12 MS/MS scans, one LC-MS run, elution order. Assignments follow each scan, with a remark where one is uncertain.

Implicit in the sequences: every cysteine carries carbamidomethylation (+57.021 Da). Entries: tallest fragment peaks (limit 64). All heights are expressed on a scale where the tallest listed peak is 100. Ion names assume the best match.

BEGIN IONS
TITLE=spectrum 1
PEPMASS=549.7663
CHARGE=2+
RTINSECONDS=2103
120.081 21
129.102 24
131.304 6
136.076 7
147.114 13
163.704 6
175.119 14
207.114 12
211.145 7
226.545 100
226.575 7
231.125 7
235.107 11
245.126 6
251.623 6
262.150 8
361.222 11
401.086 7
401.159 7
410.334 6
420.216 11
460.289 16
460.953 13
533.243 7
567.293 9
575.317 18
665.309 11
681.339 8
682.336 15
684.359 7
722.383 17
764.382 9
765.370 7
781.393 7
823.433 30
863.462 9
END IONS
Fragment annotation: y1 at 175.12 | y2 at 262.15 | y3 at 361.22 | y4 at 460.29 | y5 at 575.32 | y6 at 722.38 | y7 at 823.43 | y2-NH3 at 245.13 | imm(F) at 120.08
Proposed peptides:
- AGM[Oxidation]TFDVVSR (0.99)
Modifications: oxidation on M3
Precursor mass error: +0.5 ppm
Residues whose order the peaks leave open: A1-M3

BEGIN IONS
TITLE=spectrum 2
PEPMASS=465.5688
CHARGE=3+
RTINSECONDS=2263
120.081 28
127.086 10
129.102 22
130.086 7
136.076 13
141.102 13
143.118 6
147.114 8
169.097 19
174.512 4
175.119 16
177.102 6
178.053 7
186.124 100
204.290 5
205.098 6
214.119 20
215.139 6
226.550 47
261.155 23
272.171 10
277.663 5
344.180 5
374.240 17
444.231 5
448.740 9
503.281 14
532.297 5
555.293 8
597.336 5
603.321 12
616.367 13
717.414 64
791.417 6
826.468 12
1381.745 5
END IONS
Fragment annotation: y1 at 175.12 | y2 at 272.17 | b5 at 532.30 | b6 at 603.32 | y5-CH4SO at 597.34 | imm(F) at 120.08
Proposed peptides:
- KANAFAMEM[Oxidation]IPR (0.65)
- KANAFAM[Oxidation]EMIPR (0.25)
These differ only in where the modification sits.
Likely co-fragmented peptide: NVTLELGGK [z=2] - y1 at 147.11 | b2 at 214.12 | y3 at 261.16 | y4 at 374.24 | y5 at 503.28 | y6 at 616.37 | y7 at 717.41

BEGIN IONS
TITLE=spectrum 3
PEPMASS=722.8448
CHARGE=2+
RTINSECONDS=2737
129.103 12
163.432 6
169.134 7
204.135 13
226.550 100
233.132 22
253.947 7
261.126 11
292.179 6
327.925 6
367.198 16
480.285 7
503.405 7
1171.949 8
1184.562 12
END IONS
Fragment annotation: y2 at 204.14 | y3 at 367.20 | y4 at 480.29 | y10 at 1184.56 | b2 at 261.13 | y1-H2O at 129.10 | a2 at 233.13
Proposed peptides:
- M[Oxidation]LTQDSCILYGK (0.90)
Modifications: oxidation on M1
Precursor mass error: +0.9 ppm
Residues whose order the peaks leave open: M1-L2, T3-I8, G11-K12

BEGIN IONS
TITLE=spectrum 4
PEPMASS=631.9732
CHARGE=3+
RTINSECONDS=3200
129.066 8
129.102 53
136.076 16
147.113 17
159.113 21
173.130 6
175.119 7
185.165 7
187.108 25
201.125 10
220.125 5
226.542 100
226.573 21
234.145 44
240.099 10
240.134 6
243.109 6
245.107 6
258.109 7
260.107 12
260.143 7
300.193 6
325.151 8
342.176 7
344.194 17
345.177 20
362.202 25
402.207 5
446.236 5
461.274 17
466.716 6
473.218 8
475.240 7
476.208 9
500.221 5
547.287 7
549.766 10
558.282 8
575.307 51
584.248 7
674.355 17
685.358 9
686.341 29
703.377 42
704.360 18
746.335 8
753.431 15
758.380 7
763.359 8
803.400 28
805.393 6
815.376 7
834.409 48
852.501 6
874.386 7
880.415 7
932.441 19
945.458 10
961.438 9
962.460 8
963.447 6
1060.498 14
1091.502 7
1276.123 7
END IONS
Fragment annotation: y1 at 147.11 | y2 at 234.15 | y3 at 362.20 | y4 at 461.27 | y5 at 575.31 | y6 at 703.38 | y7 at 834.41 | y8 at 962.46 | y9 at 1091.50 | b2 at 187.11 | b4 at 446.24 | b6 at 674.36 | b7 at 803.40 | b7(2+) at 402.21 | b8 at 932.44 | b8(2+) at 466.72 | b9 at 1060.50 | b15(2+) at 874.39 | y1-H2O at 129.10 | y3-H2O at 344.19 | y3-NH3 at 345.18 | y5-NH3 at 558.28 | y6-H2O at 685.36 | y6-NH3 at 686.34 | y8-NH3 at 945.46 | y8-NH3(2+) at 473.22 | a2 at 159.11 | internal EQ-H2O at 240.10 | internal QN at 243.11 | internal EQ at 258.11 | internal QM at 260.11 | internal MK at 260.14 | internal QNV at 342.18
Proposed peptides:
- VSMKEVEEQMQNVQSK (0.99)
Modifications: none
Precursor mass error: +0.3 ppm
Residues whose order the peaks leave open: V1-S2, M3-K4, E5-V6

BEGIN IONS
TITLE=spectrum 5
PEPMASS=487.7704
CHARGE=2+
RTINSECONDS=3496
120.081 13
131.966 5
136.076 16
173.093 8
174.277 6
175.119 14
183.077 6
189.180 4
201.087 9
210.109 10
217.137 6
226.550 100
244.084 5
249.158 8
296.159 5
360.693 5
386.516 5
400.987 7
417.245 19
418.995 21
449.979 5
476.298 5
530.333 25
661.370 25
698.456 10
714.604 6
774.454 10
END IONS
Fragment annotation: y1 at 175.12 | y3 at 417.25 | y4 at 530.33 | y5 at 661.37 | y6 at 774.45 | b2 at 201.09 | b2-H2O at 183.08 | b3-H2O at 296.16 | a2 at 173.09
Proposed peptides:
- EALMILER (0.99)
Modifications: none
Precursor mass error: -0.4 ppm
Residues whose order the peaks leave open: E1-A2, L6-E7

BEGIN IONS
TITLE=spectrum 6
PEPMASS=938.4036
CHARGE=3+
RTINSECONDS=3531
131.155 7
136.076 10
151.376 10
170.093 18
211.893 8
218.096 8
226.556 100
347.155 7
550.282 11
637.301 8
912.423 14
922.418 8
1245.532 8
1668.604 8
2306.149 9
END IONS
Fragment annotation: y4 at 550.28 | y5 at 637.30 | y7 at 912.42 | b22-H2O(2+) at 1245.53 | a2 at 218.10 | imm(Y) at 136.08
Proposed peptides:
- NMQNDGVNDKATFYTDSM[Oxidation]QSPFMR (0.30)
- NM[Oxidation]QNDGVNDKATFYTDSMQSPFMR (0.30)
These differ only in where the modification sits.

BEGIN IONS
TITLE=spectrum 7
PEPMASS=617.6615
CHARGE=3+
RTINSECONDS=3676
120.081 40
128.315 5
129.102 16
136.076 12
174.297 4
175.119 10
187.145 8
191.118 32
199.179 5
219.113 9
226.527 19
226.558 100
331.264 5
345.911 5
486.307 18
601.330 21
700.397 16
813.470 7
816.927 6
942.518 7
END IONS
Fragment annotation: y1 at 175.12 | y4 at 486.31 | y5 at 601.33 | y6 at 700.40 | y7 at 813.47 | y8 at 942.52 | y14(2+) at 816.93 | b2 at 219.11 | a2 at 191.12 | imm(F) at 120.08
Proposed peptides:
- AFTNSLM[Oxidation]KELVDTPIR (0.75)
- AFTNSLM[Oxidation]KEIVDTPIR (0.10)
The sequence fits with Ile and with Leu.

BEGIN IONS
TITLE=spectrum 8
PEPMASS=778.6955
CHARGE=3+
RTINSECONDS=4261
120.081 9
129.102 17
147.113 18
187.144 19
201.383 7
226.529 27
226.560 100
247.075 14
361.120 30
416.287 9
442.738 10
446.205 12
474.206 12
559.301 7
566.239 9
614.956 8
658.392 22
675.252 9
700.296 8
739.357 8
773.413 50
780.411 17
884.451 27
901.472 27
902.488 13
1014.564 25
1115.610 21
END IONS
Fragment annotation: y1 at 147.11 | y4 at 416.29 | y7 at 658.39 | y8 at 773.41 | y9 at 901.47 | y10 at 1014.56 | y11 at 1115.61 | b2 at 247.08 | b3 at 361.12 | b4 at 474.21 | y1-H2O at 129.10 | y9-NH3 at 884.45 | a4 at 446.21
Proposed peptides:
- MDNIAGDGDCGLTLQDGANGVLK (0.90)
Modifications: only the fixed ones
Precursor mass error: +0.8 ppm
Residues whose order the peaks leave open: M1-D2, A5-L12, G17-N19, G20-L22

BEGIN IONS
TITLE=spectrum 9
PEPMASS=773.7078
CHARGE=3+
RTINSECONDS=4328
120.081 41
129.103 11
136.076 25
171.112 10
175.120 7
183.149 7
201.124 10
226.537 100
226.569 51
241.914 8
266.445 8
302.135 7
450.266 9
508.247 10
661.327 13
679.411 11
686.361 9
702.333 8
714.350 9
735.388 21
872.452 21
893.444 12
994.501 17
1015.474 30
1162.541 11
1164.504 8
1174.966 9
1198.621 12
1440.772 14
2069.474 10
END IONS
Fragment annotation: y4 at 450.27 | y7 at 735.39 | y9 at 893.44 | y10 at 994.50 | b7 at 714.35 | b10 at 1015.47 | b10(2+) at 508.25 | b11 at 1162.54 | y1-H2O at 129.10 | internal SVD at 302.14 | imm(F) at 120.08 | imm(Y) at 136.08
Proposed peptides:
- TGRGDQVSVDFYTGTPGMFGVK (0.90)
Modifications: none
Precursor mass error: +0.6 ppm
Residues whose order the peaks leave open: T1-V7, S8-D10, G14-T15, P16-M18, F19-K22

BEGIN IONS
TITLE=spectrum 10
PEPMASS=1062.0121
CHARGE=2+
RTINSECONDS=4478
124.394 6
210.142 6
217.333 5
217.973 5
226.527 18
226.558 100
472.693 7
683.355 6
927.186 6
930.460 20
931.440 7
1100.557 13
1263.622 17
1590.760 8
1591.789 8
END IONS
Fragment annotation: y8 at 930.46 | y10 at 1100.56 | y11 at 1263.62 | y14 at 1590.76
Proposed peptides:
- ATVM[Oxidation]NPMVYGLPTEEEIGR (0.40)
- ATVMNPM[Oxidation]VYGLPTEEEIGR (0.15)
These differ only in where the modification sits.

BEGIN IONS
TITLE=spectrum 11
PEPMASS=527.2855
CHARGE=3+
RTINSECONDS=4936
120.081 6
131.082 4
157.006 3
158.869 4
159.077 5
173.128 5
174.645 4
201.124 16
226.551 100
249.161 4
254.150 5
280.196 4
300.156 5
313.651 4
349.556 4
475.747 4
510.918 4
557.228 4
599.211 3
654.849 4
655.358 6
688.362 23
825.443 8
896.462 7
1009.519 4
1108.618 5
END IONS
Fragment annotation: y5 at 688.36 | y7 at 896.46 | y9 at 1108.62 | y11(2+) at 654.85 | b2 at 159.08 | b3-H2O at 254.15 | a2 at 131.08 | internal AEV at 300.16
Proposed peptides:
- ASLAEVLAHPWMVR (0.90)
Modifications: none
Precursor mass error: +0.4 ppm
Residues whose order the peaks leave open: A1-S2, A4-E5, V6-L7, A8-H9, P10-R14

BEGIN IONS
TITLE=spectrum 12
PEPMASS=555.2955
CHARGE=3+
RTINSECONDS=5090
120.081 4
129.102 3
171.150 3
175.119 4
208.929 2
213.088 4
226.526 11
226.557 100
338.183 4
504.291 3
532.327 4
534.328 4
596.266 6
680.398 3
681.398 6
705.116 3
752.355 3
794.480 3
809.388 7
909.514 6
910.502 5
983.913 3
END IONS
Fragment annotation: y1 at 175.12 | y2 at 338.18 | y4 at 596.27 | y6 at 752.36 | y7 at 809.39
Proposed peptides:
- MLVLLGEVGGVEEYR (0.90)
Modifications: none
Precursor mass error: -0.3 ppm
Residues whose order the peaks leave open: M1-V8, G10-V11

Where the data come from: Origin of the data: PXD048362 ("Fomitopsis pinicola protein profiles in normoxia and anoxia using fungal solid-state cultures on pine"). Derived from Fomitopsis pinicola. The digest was prepared with trypsin. Acquired on Orbitrap Exploris 480.